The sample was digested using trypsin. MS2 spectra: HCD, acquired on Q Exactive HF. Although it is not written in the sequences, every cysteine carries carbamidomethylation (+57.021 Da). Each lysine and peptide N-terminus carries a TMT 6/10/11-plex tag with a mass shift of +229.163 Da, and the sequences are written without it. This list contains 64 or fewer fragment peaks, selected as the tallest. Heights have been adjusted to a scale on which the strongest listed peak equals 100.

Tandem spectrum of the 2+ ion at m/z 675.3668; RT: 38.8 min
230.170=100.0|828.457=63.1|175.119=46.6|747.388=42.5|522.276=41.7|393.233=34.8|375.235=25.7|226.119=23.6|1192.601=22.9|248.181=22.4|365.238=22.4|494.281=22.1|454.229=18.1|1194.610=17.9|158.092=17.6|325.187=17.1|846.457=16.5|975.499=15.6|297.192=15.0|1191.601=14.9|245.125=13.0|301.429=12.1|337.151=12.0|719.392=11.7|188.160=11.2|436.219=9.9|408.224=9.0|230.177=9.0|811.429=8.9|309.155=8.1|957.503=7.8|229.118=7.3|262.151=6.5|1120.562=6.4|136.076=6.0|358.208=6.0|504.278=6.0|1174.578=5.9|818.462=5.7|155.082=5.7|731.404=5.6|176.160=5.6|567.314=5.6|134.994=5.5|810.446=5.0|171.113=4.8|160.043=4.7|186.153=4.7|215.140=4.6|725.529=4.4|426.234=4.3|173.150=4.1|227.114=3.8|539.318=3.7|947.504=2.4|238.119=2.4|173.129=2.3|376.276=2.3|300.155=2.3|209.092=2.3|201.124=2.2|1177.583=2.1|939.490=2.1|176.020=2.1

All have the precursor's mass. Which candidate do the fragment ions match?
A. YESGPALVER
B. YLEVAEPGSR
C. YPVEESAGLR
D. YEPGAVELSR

YEPGAVELSR, labeled D.

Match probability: 0.99
Fragment annotation: 136.076 is immonium Y, 155.082 is internal-PG, 158.092 is y1-NH3, 171.113 is internal-AV, 173.129 is internal-LS-CO, 175.119 is y1, 201.124 is internal-LS, 226.119 is internal-PGA, 229.118 is internal-VE, 230.170 is intact tag, 245.125 is y2-NH3, 262.151 is y2, 300.155 is internal-AVE, 325.187 is internal-PGAV, 358.208 is y3-NH3, 365.238 is a1, 375.235 is y3, 393.233 is b1, 454.229 is internal-PGAVE, 494.281 is a2, 504.278 is y4, 522.276 is b2, 567.314 is internal-PGAVEL, 719.392 is a5, 731.404 is y7, 747.388 is b5, 810.446 is y8-H2O, 811.429 is y8-NH3, 818.462 is a6, 828.457 is y8, 846.457 is b6, 939.490 is y9-H2O, 947.504 is a7, 957.503 is y9, 975.499 is b7